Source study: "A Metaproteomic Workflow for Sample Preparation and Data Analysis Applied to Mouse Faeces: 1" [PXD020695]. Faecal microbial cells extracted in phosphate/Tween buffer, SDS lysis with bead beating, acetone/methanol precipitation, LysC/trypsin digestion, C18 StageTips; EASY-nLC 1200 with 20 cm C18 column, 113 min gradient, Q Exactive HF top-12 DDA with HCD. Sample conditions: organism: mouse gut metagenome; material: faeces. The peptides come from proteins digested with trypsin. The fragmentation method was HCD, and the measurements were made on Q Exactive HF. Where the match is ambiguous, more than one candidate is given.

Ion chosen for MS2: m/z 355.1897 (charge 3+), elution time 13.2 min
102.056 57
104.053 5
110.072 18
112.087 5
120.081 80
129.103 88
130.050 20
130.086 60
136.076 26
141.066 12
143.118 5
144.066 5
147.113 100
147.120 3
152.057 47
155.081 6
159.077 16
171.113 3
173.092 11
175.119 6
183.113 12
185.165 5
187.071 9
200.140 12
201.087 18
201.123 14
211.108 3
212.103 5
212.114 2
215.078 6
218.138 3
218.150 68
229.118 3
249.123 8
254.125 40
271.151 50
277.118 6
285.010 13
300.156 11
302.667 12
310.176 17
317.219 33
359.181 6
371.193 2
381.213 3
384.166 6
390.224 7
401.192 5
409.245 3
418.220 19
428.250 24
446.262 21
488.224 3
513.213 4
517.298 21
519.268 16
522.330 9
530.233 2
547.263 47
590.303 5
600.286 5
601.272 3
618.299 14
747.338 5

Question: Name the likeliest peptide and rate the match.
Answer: NRFEAEVAK [confident]

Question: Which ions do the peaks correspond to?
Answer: {"imm. E": 102.056, "imm. R-NH3": 112.087, "imm. F": 120.081, "y1-H2O": 129.103, "y1-NH3": 130.086, "internal VA-CO": 143.118, "y1": 147.113, "internal VA": 171.113, "internal EA-CO": 173.092, "y2-H2O": 200.140, "internal EA": 201.087, "y2-NH3": 201.123, "internal EV-H2O": 211.108, "y2": 218.150, "internal EV": 229.118, "internal FE-CO": 249.123, "b2-NH3": 254.125, "b2": 271.151, "internal FE": 277.118, "internal AEV": 300.156, "y3": 317.219, "internal AEVA": 371.193, "a3": 390.224, "b3-NH3": 401.192, "b3": 418.220, "y4-H2O": 428.250, "y4": 446.262, "y5": 517.298, "a4": 519.268, "b4-NH3": 530.233, "b4": 547.263, "a5": 590.303, "b5-H2O": 600.286, "b5-NH3": 601.272, "b5": 618.299, "b6": 747.338}

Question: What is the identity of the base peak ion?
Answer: m/z 147.113 is due to y1, that is, the last residue (K), charge 1+.